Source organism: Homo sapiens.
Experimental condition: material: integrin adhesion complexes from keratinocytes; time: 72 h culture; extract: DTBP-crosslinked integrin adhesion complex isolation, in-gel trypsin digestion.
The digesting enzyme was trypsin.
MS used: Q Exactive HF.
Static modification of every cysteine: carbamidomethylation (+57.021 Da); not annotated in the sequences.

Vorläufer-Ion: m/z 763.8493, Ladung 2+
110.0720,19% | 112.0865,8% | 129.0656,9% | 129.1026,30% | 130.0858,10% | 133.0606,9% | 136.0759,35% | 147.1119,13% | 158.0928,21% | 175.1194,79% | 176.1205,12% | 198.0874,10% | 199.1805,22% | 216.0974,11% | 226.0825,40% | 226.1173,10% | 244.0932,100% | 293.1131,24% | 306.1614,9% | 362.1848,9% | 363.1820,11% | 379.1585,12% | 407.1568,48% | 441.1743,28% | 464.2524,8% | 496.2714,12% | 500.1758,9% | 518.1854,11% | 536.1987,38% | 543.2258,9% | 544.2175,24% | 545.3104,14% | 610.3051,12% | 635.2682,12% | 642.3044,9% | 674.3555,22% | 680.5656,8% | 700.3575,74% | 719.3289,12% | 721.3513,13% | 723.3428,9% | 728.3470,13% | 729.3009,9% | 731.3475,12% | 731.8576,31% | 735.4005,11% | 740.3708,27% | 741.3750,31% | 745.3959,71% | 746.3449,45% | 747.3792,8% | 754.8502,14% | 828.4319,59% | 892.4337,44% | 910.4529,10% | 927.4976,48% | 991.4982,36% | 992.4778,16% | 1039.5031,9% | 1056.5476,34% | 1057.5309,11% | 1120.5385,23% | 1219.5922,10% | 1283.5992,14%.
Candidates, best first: {"[Formyl]-SQYEVM[Oxidation]AEQNRK": "85%"}
Modifications: formylation on the N-terminus and oxidation on M6
Error: +0.6 ppm
Bond coverage: 8 of 11
Taxon: Homo sapiens
Order not fixed by the main ion series: S1-Q2, Q9-R11
Peak annotations:
110.0720,19% <none> | 112.0865,8% <imm(R-NH3)> | 129.0656,9% <none> | 129.1026,30% <y1-H2O> | 130.0858,10% <y1-NH3> | 133.0606,9% <none> | 136.0759,35% <imm(Y)> | 147.1119,13% <y1> | 158.0928,21% <none> | 175.1194,79% <none> | 176.1205,12% <none> | 198.0874,10% <none> | 199.1805,22% <none> | 216.0974,11% <a2> | 226.0825,40% <b2-H2O> | 226.1173,10% <none> | 244.0932,100% <b2> | 293.1131,24% <none> | 306.1614,9% <none> | 362.1848,9% <none> | 363.1820,11% <none> | 379.1585,12% <a3> | 407.1568,48% <b3> | 441.1743,28% <none> | 464.2524,8% <none> | 496.2714,12% <none> | 500.1758,9% <none> | 518.1854,11% <b4-H2O> | 536.1987,38% <b4> | 543.2258,9% <none> | 544.2175,24% <none> | 545.3104,14% <y4> | 610.3051,12% <y10-CH4SO²⁺> | 635.2682,12% <b5> | 642.3044,9% <y10²⁺> | 674.3555,22% <y5> | 680.5656,8% <none> | 700.3575,74% <none> | 719.3289,12% <none> | 721.3513,13% <none> | 723.3428,9% <none> | 728.3470,13% <none> | 729.3009,9% <none> | 731.3475,12% <none> | 731.8576,31% <none> | 735.4005,11% <none> | 740.3708,27% <none> | 741.3750,31% <none> | 745.3959,71% <y6> | 746.3449,45% <none> | 747.3792,8% <none> | 754.8502,14% <parent-H2O²⁺> | 828.4319,59% <y7-CH4SO> | 892.4337,44% <y7> | 910.4529,10% <none> | 927.4976,48% <y8-CH4SO> | 991.4982,36% <y8> | 992.4778,16% <none> | 1039.5031,9% <none> | 1056.5476,34% <y9-CH4SO> | 1057.5309,11% <none> | 1120.5385,23% <y9> | 1219.5922,10% <none> | 1283.5992,14% <y10>.